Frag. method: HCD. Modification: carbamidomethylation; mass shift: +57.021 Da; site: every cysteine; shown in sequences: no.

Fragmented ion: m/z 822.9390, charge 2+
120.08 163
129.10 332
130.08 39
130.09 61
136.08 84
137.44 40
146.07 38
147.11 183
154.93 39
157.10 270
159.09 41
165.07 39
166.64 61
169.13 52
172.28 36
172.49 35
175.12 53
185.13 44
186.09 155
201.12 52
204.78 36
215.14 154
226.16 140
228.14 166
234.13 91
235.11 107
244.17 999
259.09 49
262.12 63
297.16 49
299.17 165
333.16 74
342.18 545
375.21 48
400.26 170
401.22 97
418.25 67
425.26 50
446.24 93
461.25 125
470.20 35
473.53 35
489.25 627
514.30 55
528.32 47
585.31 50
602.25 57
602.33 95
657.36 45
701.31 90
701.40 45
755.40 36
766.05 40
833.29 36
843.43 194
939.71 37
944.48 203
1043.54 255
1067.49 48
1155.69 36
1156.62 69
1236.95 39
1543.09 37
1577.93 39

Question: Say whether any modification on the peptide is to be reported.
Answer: Yes, the peptide bears carbamylation on the N-terminus.

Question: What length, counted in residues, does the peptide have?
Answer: Residue count: 15.

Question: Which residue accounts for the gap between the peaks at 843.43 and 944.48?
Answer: The separation is 101.05, consistent with threonine (T) at residue mass 101.05.

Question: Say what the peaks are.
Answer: [(147.11, "y1"), (244.17, "y2"), (400.26, "y4"), (657.36, "y6"), (843.43, "y8"), (944.48, "y9"), (1043.54, "y10"), (1156.62, "y11"), (157.10, "b1"), (228.14, "b2"), (342.18, "b3"), (489.25, "b4"), (602.33, "b5"), (701.40, "b6"), (130.09, "y1-NH3"), (226.16, "y2-H2O"), (585.31, "b5-NH3"), (129.10, "a1"), (461.25, "a4"), (186.09, "int AN"), (201.12, "int VT"), (234.13, "int NF-CO"), (259.09, "int EE"), (262.12, "int NF"), (333.16, "int ANF"), (375.21, "int NFI"), (446.24, "int ANFI"), (120.08, "immonium F")]

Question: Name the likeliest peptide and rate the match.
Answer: [Carbamyl]-LANFIVTGEEQGVPK
Assignment confidence: 99%
Also possible: n/a